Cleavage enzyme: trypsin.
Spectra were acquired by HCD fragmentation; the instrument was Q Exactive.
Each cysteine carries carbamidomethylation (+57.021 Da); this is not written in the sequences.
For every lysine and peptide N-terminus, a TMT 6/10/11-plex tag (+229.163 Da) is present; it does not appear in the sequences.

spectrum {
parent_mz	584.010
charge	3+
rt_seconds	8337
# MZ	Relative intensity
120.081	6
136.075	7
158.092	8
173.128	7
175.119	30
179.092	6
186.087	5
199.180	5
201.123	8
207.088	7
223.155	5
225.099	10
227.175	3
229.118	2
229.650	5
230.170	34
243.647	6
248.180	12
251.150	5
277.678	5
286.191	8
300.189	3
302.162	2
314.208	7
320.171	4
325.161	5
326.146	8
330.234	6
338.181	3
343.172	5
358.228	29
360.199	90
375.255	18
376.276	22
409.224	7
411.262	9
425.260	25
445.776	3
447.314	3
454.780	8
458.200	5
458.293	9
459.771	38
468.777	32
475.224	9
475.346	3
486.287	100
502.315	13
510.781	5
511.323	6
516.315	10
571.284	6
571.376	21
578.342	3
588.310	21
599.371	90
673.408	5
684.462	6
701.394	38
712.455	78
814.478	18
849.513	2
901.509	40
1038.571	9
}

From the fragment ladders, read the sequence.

The precursor m/z of 584.010 at charge 3+ translates to a neutral mass of 1749.008 Da.

The y ions, taken from the C-terminus, build up from water plus a proton (19.018):
y1 175.119: +156.101 = R
y3 360.199: +185.080 = a gap that may be A + N, or G + Q (this step gives no order)
y4 475.224: +115.025 = D
y5 588.310: +113.086 = L/I
y6 701.394: +113.084 = L/I
y7 814.478: +113.084 = L/I
y8 901.509: +87.031 = S
y9 1038.571: +137.062 = H
Step from the last y ion to MH+: 711.44 = an unassigned stretch

We read the b series from the N-terminus, starting from a proton (1.007):
b1 358.228: +357.221 = Q with the terminal +229.16
b2 486.287: +128.059 = Q
b3 599.371: +113.084 = L/I
b4 712.455: +113.084 = L/I
b5 849.513: +137.058 = H

Partial sequence: QQLLHSLLLD{185.080}R. Leu and Ile weigh the same, so both are written L.

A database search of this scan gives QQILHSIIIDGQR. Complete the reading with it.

GQ accounts for the 185.080 gap (calc. 185.080).
Its calculated mass is 1749.010 Da, and the precursor gives 1749.008.

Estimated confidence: almost certain
Marked peaks: {"y1": 175.12, "y3": 360.20, "y4": 475.22, "y5": 588.31, "y6": 701.39, "y7": 814.48, "y8": 901.51, "y9": 1038.57, "b1": 358.23, "b2": 486.29, "b3": 599.37, "b4": 712.46, "b5": 849.51, "b5^2": 425.26, "b6^2": 468.78, "y1-NH3": 158.09, "y3-NH3": 343.17, "y4-NH3": 458.20, "y5-NH3": 571.28, "y9-H2O^2": 510.78, "b6-H2O^2": 459.77, "b7-H2O^2": 516.32, "a1": 330.23, "a2": 458.29, "a3": 571.38, "a4": 684.46, "internal SI-CO": 173.13, "internal GQ": 186.09, "internal IL-CO": 199.18, "internal SI": 201.12, "internal HS-H2O": 207.09, "internal LH-CO": 223.16, "internal HS": 225.10, "internal IL": 227.18, "internal ID": 229.12, "internal LH": 251.15, "internal SII": 314.21, "internal LHS-H2O": 320.17, "internal LHS": 338.18, "cleaved tag": 230.17}